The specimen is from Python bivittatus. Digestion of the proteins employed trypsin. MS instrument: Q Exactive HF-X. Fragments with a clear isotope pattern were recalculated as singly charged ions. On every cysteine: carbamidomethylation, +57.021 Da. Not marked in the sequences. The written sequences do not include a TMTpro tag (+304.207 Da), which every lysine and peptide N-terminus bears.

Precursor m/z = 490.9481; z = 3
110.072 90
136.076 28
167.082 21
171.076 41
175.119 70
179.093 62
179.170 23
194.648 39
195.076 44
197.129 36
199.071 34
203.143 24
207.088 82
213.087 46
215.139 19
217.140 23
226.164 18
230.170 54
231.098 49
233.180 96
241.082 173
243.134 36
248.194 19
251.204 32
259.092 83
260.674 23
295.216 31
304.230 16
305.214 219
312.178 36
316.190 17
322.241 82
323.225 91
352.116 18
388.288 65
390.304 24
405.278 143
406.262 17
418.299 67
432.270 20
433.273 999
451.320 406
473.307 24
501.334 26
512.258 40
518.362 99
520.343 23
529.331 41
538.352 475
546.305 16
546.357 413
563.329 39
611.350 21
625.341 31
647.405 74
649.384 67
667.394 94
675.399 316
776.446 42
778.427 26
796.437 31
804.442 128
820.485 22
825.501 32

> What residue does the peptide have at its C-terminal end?
Lysine, K.

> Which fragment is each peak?
451.320 is y1, 226.164 is y1++, 538.352 is y2, 667.394 is y3, 796.437 is y4, 433.273 is b1, 546.357 is b2, 675.399 is b3, 804.442 is b4, 520.343 is y2-H2O, 260.674 is y2-H2O++, 649.384 is y3-H2O, 778.427 is y4-H2O, 529.331 is b2-NH3, 405.278 is a1, 518.362 is a2, 647.405 is a3, 776.446 is a4, 215.139 is int LE-CO, 231.098 is int EE-CO, 241.082 is int EE-H2O, 243.134 is int LE, 259.092 is int EE, 305.214 is intact tag

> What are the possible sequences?
QLEEESK (confident, 99%)

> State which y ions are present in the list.
y1, y2, y3 and y4.